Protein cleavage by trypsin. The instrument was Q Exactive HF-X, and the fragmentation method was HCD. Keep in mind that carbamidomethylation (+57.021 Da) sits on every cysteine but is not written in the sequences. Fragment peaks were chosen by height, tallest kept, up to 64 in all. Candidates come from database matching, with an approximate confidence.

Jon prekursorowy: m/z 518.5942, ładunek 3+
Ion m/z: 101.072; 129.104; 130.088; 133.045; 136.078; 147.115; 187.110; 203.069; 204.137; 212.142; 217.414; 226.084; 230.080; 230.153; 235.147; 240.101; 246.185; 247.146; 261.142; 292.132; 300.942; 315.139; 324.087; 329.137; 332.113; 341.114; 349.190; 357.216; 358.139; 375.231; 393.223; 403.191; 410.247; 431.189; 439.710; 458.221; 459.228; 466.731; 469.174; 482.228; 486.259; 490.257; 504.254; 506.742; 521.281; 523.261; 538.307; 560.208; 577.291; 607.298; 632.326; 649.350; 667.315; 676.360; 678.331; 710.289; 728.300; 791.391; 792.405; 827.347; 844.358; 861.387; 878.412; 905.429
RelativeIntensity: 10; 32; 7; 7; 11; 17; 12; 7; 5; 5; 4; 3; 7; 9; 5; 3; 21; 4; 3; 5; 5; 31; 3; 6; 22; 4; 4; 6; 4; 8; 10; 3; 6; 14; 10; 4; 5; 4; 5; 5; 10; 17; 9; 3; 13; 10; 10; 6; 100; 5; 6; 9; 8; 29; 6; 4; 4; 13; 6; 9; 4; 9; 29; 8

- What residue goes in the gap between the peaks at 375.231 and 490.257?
  Observed difference: 115.026. Matching residue: aspartate (D). Residue mass: 115.027.

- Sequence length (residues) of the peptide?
  The peptide has 13 residues.

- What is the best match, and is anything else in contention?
  KTYQQNDVSDEVK, probability 0.99

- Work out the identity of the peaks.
  - y1, 147.115
- y2, 246.185
- y3, 375.231
- y4, 490.257
- y5, 577.291
- y6, 676.360
- y7, 791.391
- y8, 905.429
- b2, 230.153
- b3, 393.223
- b4, 521.281
- b4 2+, 261.142
- b7, 878.412
- b7 2+, 439.710
- y1-H2O, 129.104
- y1-NH3, 130.088
- y3-H2O, 357.216
- b2-H2O, 212.142
- b4-NH3, 504.254
- b7-NH3, 861.387
- int. VS, 187.110
- int. SD, 203.069
- int. ND, 230.080
- int. YQ, 292.132
- int. SDE, 332.113
- int. QND, 358.139
- immonium Q, 101.072
- immonium Y, 136.078

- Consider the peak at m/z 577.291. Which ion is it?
  Ion: y5. m/z: 577.291. Corresponds to the last 5 residues (SDEVK), charge 1+.